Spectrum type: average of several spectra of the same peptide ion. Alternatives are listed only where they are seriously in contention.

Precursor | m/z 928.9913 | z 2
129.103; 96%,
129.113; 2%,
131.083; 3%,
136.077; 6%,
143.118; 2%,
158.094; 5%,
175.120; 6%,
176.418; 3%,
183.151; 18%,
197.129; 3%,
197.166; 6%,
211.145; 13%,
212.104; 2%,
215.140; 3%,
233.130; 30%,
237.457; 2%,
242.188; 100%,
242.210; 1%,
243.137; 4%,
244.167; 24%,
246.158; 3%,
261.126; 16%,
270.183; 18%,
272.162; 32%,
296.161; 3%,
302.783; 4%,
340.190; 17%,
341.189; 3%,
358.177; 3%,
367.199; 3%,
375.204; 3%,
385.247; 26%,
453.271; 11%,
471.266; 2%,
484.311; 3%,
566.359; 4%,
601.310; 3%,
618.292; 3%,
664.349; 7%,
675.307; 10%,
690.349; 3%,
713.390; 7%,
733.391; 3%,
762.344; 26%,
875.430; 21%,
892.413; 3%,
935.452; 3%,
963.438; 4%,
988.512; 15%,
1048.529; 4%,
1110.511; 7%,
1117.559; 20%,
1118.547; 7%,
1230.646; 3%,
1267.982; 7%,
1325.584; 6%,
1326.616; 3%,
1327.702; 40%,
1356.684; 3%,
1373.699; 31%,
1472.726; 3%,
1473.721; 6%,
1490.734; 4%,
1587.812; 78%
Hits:
- (+57.02)-VIPYPIEIISGNEEAR | 99%
PTMs: carbamidomethylation on the N-terminus
Elemental formula: C83H133N21O27
Protein: Exopolyphosphatase (ppx, P0AFL6)
Location: 108-123
Taxon: Escherichia coli
Stretches of unproven order: V1-I2, P3-Y4, N12-E13
Peaks accounted for:
129.103	a1
129.113	imm R
136.077	imm Y
158.094	y1-NH3
175.120	y1
183.151	internal IP-CO
211.145	internal IP
215.140	internal IE-CO
233.130	internal PY-CO
242.188	a2
243.137	internal IE
246.158	y2
261.126	internal PY
270.183	b2
340.190	internal PIE
341.189	internal PIE iso1
358.177	y3-NH3
375.204	y3
453.271	internal PIEI
471.266	internal IPYP
566.359	internal PIEII
618.292	y5
664.349	y12++
675.307	y6
713.390	internal PYPIEI
762.344	y7
875.430	y8
988.512	y9
1117.559	y10
1118.547	y10 iso1
1230.646	y11
1327.702	y12
1473.721	y13-NH3
1587.812	y14

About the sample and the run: The sample analysed here came from Escherichia coli. Fragmented using HCD.